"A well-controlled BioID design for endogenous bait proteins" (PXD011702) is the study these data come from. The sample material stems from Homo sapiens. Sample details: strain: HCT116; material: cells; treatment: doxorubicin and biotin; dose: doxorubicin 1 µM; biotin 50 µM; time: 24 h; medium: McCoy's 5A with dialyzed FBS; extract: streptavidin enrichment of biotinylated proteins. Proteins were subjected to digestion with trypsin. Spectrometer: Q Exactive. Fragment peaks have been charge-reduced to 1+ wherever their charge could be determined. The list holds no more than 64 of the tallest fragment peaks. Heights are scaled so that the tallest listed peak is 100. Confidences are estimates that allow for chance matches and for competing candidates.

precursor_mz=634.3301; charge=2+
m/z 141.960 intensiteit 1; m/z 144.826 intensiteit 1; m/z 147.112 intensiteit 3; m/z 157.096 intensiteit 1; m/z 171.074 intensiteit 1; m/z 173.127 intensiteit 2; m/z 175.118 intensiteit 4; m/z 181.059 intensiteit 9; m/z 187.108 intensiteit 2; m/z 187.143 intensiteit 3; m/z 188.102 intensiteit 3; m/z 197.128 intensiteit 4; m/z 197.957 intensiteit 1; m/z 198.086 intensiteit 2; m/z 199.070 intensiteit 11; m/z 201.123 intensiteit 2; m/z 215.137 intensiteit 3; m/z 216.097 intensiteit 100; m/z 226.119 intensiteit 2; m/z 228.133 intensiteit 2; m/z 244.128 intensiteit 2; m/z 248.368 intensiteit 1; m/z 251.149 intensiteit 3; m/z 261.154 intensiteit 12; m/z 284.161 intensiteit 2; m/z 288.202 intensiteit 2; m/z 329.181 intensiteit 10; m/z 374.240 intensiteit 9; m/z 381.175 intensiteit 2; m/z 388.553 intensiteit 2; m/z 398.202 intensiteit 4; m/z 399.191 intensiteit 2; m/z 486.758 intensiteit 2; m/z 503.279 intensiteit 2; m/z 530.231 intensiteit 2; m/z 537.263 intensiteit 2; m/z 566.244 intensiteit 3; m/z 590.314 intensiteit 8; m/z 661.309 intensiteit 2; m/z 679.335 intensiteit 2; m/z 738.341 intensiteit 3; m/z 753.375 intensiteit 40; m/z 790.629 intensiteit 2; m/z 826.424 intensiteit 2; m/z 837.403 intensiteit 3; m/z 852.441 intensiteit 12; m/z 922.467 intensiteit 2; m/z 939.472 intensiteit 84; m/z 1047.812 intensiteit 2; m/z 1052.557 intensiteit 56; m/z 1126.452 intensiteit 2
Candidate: SQISVYSELNK
Estimated confidence: secure
Chemical formula: C55H90N14O20
Precursor error: +0.1 ppm
Explained intensity: 83%
Backbone bonds with an ion: 9 of 10
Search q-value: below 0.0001
Protein match: Nucleolar protein 11 (NOL11, Q9H8H0)
Position in protein: 680-690
Observed mass: 1266.646 Da
Order taken from the database: S1-Q2
Ions assigned:
216.097	b2
939.472	y8
1052.557	y9
753.375	y6
852.441	y7
261.154	y2
199.070	b2-NH3
329.181	b3
374.240	y3
590.314	y5
398.202	b4-H2O
147.112	y1
188.102	a2
661.309	b6-NH3
228.133	int LN
173.127	int IS-CO
198.086	b2-H2O
244.128	y2-NH3
201.123	int IS
503.279	y4
187.108	int SV